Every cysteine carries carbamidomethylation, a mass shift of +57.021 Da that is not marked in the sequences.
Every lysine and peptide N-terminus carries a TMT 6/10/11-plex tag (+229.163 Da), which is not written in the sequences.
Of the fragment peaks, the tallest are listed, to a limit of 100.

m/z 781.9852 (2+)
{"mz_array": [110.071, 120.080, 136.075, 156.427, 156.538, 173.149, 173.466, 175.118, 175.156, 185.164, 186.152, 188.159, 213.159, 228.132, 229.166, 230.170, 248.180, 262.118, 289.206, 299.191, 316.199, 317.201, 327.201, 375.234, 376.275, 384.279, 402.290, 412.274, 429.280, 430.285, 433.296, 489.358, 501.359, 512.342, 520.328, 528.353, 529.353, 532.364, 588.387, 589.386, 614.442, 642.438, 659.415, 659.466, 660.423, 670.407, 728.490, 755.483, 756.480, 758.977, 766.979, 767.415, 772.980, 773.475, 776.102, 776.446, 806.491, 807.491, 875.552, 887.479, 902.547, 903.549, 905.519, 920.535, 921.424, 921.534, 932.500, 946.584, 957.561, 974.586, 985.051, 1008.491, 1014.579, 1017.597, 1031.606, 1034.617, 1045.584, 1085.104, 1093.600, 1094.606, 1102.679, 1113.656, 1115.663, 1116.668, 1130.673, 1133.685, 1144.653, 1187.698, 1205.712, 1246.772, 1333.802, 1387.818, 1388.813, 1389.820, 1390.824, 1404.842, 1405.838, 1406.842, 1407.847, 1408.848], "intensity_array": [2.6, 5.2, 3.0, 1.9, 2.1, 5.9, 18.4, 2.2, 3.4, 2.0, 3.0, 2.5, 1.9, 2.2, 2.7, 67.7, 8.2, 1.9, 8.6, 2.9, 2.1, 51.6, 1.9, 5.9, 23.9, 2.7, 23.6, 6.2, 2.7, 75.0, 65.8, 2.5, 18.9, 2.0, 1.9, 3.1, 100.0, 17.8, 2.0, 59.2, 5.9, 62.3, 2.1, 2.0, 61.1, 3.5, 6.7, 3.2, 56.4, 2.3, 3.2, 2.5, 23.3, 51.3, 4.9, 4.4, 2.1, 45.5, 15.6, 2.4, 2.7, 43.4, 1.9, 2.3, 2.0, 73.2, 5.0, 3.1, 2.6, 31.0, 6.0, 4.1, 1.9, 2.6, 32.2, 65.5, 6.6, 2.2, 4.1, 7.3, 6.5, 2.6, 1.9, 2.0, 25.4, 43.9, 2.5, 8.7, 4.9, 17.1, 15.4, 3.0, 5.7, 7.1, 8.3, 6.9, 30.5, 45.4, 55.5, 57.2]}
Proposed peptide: SIVLNFAGVGK - 99%
Chemical formula: C67[13C]8H125N15[15N]2O18
Theoretical neutral mass: 1561.9598 Da
Mass error: -2.5 ppm
Taxon: Chaetomium thermophilum
Order taken from the database: none
Marked peaks:
376.275 y1 +K
433.296 y2 +G
532.364 y3 +V
589.386 y4 +G
660.423 y5 +A
807.491 y6 +F
921.534 y7 +N
1034.617 y8 +L
1133.685 y9 +V
1246.772 y10 +I
317.201 b1 +S
430.285 b2 +I
529.353 b3 +V
642.438 b4 +L
756.480 b5 +N
903.549 b6 +F
974.586 b7 +A
1031.606 b8 +G
1130.673 b9 +V
1187.698 b10 +G
1017.597 y8-NH3
1116.668 y9-NH3
412.274 b2-H2O
957.561 b7-NH3
1014.579 b8-NH3
1113.656 b9-NH3
289.206 a1
402.290 a2
501.359 a3
614.442 a4
728.490 a5
875.552 a6
946.584 a7
1102.679 a9
772.980 prec-H2O²⁺
773.475 prec-NH3²⁺
185.164 int IV-CO
213.159 int IV
228.132 int LN
262.118 int NF
327.201 int VLN
120.080 immonium F
230.170 whole tag

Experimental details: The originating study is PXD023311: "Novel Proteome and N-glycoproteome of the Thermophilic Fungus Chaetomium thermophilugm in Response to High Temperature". The sample material stems from Thermochaetoides thermophila. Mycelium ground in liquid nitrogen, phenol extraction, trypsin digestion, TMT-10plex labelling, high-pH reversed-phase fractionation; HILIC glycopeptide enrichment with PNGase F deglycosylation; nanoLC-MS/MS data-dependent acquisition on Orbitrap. Recorded for this sample: strain: CGMCC 3.17990; material: mycelium; medium: CCM medium; time: 3 days growth; temperature: 30, 50 and 55 °C mixed in one TMT set; fraction: 18. Peptides were generated by digestion with trypsin. Instrument: Q Exactive Plus, HCD.